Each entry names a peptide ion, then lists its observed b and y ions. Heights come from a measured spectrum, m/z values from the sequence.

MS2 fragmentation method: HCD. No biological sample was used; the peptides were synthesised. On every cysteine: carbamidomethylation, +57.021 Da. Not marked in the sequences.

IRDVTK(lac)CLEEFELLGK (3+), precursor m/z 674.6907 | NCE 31
- 147.113 = 100 <y1>
- 204.134 = 72 <y2>
- 293.171 = 29 <b5++>
- 317.218 = 52 <y3>
- 353.710 = 1 <y6++>
- 393.229 = 29 <b6++>
- 418.232 = 12 <y7++>
- 430.302 = 23 <y4>
- 482.753 = 5 <y8++>
- 484.288 = 57 <b4>
- 539.295 = 3 <y9++>
- 559.345 = 33 <y5>
- 585.336 = 68 <b5>
- 658.829 = 26 <b10++>
- 706.413 = 71 <y6>
- 785.452 = 59 <b6>
- 835.456 = 60 <y7>
- 853.427 = 10 <b13++>
- 876.940 = 4 <y14++>
- 909.969 = 8 <b14++>
- 964.499 = 96 <y8>
- 1077.583 = 26 <y9>

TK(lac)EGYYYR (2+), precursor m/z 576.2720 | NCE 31
- 175.119 = 19 <y1>
- 302.171 = 36 <b2>
- 332.658 = 1 <y4++>
- 338.182 = 9 <y2>
- 431.214 = 7 <b3>
- 488.235 = 1 <b4>
- 501.246 = 9 <y3>
- 525.748 = 10 <y7++>
- 651.298 = 1 <b5>
- 664.309 = 7 <y4>
- 721.330 = 46 <y5>
- 814.362 = 1 <b6>
- 850.373 = 100 <y6>
- 1050.489 = 6 <y7>

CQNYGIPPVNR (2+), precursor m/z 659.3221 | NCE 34
- 175.119 = 21 <y1>
- 289.096 = 16 <b2>
- 289.162 = 3 <y2>
- 403.139 = 16 <b3>
- 485.283 = 8 <y4>
- 566.203 = 3 <b4>
- 582.336 = 100 <y5>
- 623.224 = 2 <b5>
- 695.420 = 5 <y6>
- 736.308 = 3 <b6>
- 752.441 = 35 <y7>
- 915.505 = 17 <y8>
- 1029.548 = 27 <y9>

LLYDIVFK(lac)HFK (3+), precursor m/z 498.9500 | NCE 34
- 147.113 = 13 <y1>
- 227.175 = 36 <b2>
- 294.181 = 21 <y2>
- 431.240 = 62 <y3>
- 439.250 = 12 <y6++>
- 495.792 = 10 <y7++>
- 553.306 = 8 <y8++>
- 631.356 = 33 <y4>
- 634.837 = 12 <y9++>
- 778.425 = 100 <y5>
- 877.493 = 77 <y6>
- 990.577 = 27 <y7>
- 1105.604 = 37 <y8>

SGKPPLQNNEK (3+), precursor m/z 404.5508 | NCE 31
- 145.061 = 53 <b2>
- 147.113 = 59 <y1>
- 273.156 = 21 <b3>
- 276.155 = 47 <y2>
- 290.676 = 19 <b6++>
- 354.706 = 8 <b7++>
- 370.208 = 80 <b4>
- 390.198 = 18 <y3>
- 421.722 = 8 <y7++>
- 467.261 = 87 <b5>
- 468.749 = 3 <b9++>
- 470.248 = 100 <y8++>
- 504.241 = 60 <y4>
- 534.296 = 14 <y9++>
- 562.807 = 15 <y10++>
- 580.345 = 24 <b6>
- 632.300 = 70 <y5>
- 745.384 = 8 <y6>
- 842.437 = 43 <y7>
- 939.489 = 37 <y8>

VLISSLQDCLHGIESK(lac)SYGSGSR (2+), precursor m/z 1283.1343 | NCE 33
- 175.119 = 16 <y1>
- 213.160 = 28 <b2>
- 262.151 = 6 <y2>
- 319.172 = 7 <y3>
- 326.244 = 11 <b3>
- 406.204 = 2 <y4>
- 413.276 = 6 <b4>
- 463.226 = 16 <y5>
- 500.308 = 7 <b5>
- 613.392 = 3 <b6>
- 626.289 = 14 <y6>
- 713.321 = 21 <y7>
- 718.842 = 11 <y13++>
- 741.451 = 4 <b7>
- 856.477 = 6 <b8>
- 913.437 = 15 <y8>
- 1000.469 = 33 <y9>
- 1129.512 = 37 <y10>
- 1242.596 = 14 <y11>
- 1299.618 = 100 <y12>
- 1323.673 = 15 <b12>
- 1436.676 = 62 <y13>
- 1549.760 = 13 <y14>

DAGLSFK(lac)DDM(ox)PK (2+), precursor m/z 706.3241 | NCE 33
- 147.113 = 13 <y1>
- 187.071 = 43 <b2>
- 244.093 = 100 <b3>
- 244.166 = 27 <y2>
- 357.177 = 9 <b4>
- 391.201 = 12 <y3>
- 411.189 = 4 <y6++>
- 444.209 = 4 <b5>
- 484.723 = 9 <y7++>
- 506.228 = 13 <y4>
- 528.239 = 4 <y8++>
- 621.255 = 21 <y5>
- 821.371 = 31 <y6>
- 968.439 = 24 <y7>
- 1055.471 = 66 <y8>
- 1168.555 = 4 <y9>
- 1225.577 = 4 <y10>

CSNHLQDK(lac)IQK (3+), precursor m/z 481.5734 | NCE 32
- 147.113 = 100 <y1>
- 194.631 = 5 <y3++>
- 275.171 = 25 <y2>
- 388.255 = 40 <y3>
- 472.774 = 3 <y7++>
- 541.304 = 41 <y8++>
- 588.372 = 20 <y4>
- 598.325 = 29 <y9++>
- 612.256 = 2 <b5>
- 641.841 = 32 <y10++>
- 703.398 = 35 <y5>
- 740.314 = 2 <b6>
- 831.457 = 28 <y6>
- 944.541 = 19 <y7>

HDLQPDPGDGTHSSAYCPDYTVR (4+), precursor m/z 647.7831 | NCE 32
- 175.119 = 24 <y1>
- 247.622 = 3 <b4++>
- 253.093 = 18 <b2>
- 353.661 = 1 <b6++>
- 366.177 = 17 <b3>
- 375.235 = 8 <y3>
- 375.693 = 26 <y6++>
- 455.708 = 11 <y7++>
- 494.236 = 51 <b4>
- 538.298 = 27 <y4>
- 635.776 = 1 <b12++>
- 653.325 = 12 <y5>
- 706.315 = 31 <b6>
- 722.808 = 10 <b14++>
- 750.378 = 100 <y6>
- 758.327 = 34 <b15++>
- 778.844 = 2 <y13++>
- 807.354 = 2 <y14++>
- 839.858 = 10 <b16++>
- 893.378 = 4 <y16++>
- 910.409 = 1 <y7>
- 941.905 = 32 <y17++>
- 1047.945 = 2 <y19++>
- 1133.486 = 3 <b11>
- 1270.545 = 3 <b12>
- 1357.577 = 3 <b13>
- 1455.632 = 3 <y12>

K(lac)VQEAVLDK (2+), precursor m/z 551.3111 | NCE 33
- 147.113 = 28 <y1>
- 262.140 = 37 <y2>
- 300.192 = 37 <b2>
- 375.224 = 49 <y3>
- 401.719 = 1 <y7++>
- 428.250 = 14 <b3>
- 474.292 = 17 <y4>
- 545.329 = 23 <y5>
- 557.293 = 7 <b4>
- 628.330 = 12 <b5>
- 674.372 = 31 <y6>
- 727.398 = 6 <b6>
- 802.430 = 100 <y7>
- 901.499 = 39 <y8>

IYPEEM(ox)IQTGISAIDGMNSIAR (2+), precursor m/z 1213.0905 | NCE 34
- 175.119 = 32 <y1>
- 246.156 = 10 <y2>
- 277.155 = 10 <b2>
- 446.272 = 8 <y4>
- 560.315 = 7 <y5>
- 748.377 = 100 <y7>
- 779.328 = 13 <b6>
- 863.404 = 29 <y8>
- 976.488 = 16 <y9>
- 1047.525 = 19 <y10>
- 1134.557 = 93 <y11>
- 1156.548 = 14 <y21++>
- 1247.641 = 18 <y12>
- 1304.663 = 69 <y13>
- 1405.710 = 60 <y14>
- 1533.769 = 53 <y15>
- 1646.853 = 24 <y16>

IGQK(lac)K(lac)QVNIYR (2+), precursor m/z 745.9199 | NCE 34
- 171.113 = 7 <b2>
- 175.119 = 45 <y1>
- 299.171 = 18 <b3>
- 338.182 = 25 <y2>
- 451.266 = 12 <y3>
- 499.287 = 17 <b4>
- 565.309 = 48 <y4>
- 596.838 = 8 <y8++>
- 664.378 = 36 <y5>
- 699.404 = 6 <b5>
- 792.436 = 86 <y6>
- 992.552 = 100 <y7>
- 1192.668 = 56 <y8>
- 1377.749 = 16 <y10>

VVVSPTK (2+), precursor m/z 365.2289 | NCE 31
- 147.113 = 6 <y1>
- 199.144 = 40 <b2>
- 248.160 = 3 <y2>
- 298.213 = 1 <b3>
- 315.695 = 1 <y6++>
- 345.213 = 49 <y3>
- 432.245 = 25 <y4>
- 531.314 = 100 <y5>
- 583.345 = 1 <b6>
- 630.382 = 28 <y6>

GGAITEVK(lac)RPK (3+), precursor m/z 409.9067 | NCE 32
- 115.050 = 19 <b2>
- 147.113 = 28 <y1>
- 186.087 = 15 <b3>
- 244.166 = 10 <y2>
- 299.171 = 2 <b4>
- 300.695 = 1 <y4++>
- 350.229 = 12 <y5++>
- 400.219 = 1 <b5>
- 400.267 = 7 <y3>
- 414.751 = 10 <y6++>
- 465.274 = 100 <y7++>
- 521.816 = 48 <y8++>
- 529.262 = 2 <b6>
- 541.304 = 2 <b10++>
- 557.335 = 16 <y9++>
- 585.846 = 2 <y10++>
- 600.383 = 15 <y4>
- 699.451 = 21 <y5>
- 828.494 = 14 <y6>
- 929.541 = 12 <y7>